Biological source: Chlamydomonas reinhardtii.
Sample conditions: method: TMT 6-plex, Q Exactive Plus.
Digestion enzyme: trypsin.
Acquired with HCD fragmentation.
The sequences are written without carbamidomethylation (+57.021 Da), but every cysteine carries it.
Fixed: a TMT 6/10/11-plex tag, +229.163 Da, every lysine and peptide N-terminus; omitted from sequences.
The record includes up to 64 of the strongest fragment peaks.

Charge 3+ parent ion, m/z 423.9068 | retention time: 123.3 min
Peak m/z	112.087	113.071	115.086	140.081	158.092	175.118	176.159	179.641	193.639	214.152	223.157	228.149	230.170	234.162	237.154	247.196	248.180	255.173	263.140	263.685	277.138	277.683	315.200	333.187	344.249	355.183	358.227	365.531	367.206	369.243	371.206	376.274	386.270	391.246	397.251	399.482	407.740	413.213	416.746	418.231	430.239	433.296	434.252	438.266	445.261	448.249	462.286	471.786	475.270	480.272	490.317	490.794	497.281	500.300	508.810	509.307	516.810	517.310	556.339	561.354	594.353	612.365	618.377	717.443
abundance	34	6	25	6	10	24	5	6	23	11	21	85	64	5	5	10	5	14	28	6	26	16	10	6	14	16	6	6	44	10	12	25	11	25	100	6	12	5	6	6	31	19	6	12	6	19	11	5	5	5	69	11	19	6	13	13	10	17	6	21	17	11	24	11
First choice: RS[+79.9663]VGAGGK
Conf.: 99%
Mass error: -1.7 ppm; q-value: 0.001; Neutral mass: 1268.699 Da; Order not fixed by the main ion series: none
Identified fragments: y1 at 376.27 | y2 at 433.30 | y3 at 490.32 | y4 at 561.35 | y5 at 618.38 | y6 at 717.44 | b1 at 386.27 | b1^2+ at 193.64 | b2^2+ at 277.14 | b4^2+ at 355.18 | b2-H3PO4^2+ at 228.15 | b3-H3PO4^2+ at 277.68 | p-H3PO4^3+ at 391.25 | p-NH3^3+ at 418.23 | imm. R-NH3 at 112.09 | whole tag at 230.17